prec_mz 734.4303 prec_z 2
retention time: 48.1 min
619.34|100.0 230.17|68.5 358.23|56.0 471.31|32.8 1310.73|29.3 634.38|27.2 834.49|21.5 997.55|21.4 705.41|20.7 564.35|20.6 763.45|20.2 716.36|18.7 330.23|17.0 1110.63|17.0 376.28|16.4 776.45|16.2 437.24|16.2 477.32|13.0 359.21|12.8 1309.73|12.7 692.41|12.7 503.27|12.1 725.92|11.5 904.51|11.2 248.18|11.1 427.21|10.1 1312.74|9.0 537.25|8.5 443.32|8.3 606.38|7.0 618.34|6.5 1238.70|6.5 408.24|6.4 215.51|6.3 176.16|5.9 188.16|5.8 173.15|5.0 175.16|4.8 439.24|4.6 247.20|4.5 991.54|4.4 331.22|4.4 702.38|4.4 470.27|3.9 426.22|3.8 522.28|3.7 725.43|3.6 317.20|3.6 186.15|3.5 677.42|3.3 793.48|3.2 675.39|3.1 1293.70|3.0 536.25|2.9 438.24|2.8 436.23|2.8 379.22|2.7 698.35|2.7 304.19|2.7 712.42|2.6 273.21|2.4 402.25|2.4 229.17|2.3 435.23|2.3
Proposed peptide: (+229.16)-QLYAAQSTK(+229.16) (confident, 99%)
Formula: C60[13C]8H112N14[15N]2O19
Share of listed intensity explained: 55%
Cleavages seen: 8 of 8
Protein: Putative lipid scramblase CLPTM1 (CLPTM1, O96005)
Species: Homo sapiens
Order not shown by the fragments: none
What each peak is:
* 230.17 = cleaved tag
* 330.23 = a1
* 358.23 = b1
* 376.28 = y1
* 443.32 = a2
* 471.31 = b2
* 477.32 = y2
* 564.35 = y3
* 606.38 = a3
* 634.38 = b3
* 675.39 = y4-NH3
* 677.42 = a4
* 692.41 = y4
* 705.41 = b4
* 725.43 = precursor-H2O 2+
* 725.92 = precursor-NH3 2+
* 763.45 = y5
* 776.45 = b5
* 834.49 = y6
* 904.51 = b6
* 991.54 = b7
* 997.55 = y7
* 1110.63 = y8

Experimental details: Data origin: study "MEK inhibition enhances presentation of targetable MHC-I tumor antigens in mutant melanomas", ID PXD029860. Taxonomy: Homo sapiens. The study asks how MEK inhibition changes the repertoire of MHC-I-presented peptides in NRAS or BRAF mutant melanoma cell lines. Quantitative immunopeptidomics, with ubiquitination and protein expression profiling, compared MEK inhibitor-treated cells with controls to find upregulated tumor antigens that can then be targeted with pMHC-specific T cell engagers and antibody drug conjugates. Experimental condition: strain: IPC-298; material: melanoma cells. enzyme=trypsin. Note that the data were acquired on Orbitrap Exploris 480 with HCD fragmentation.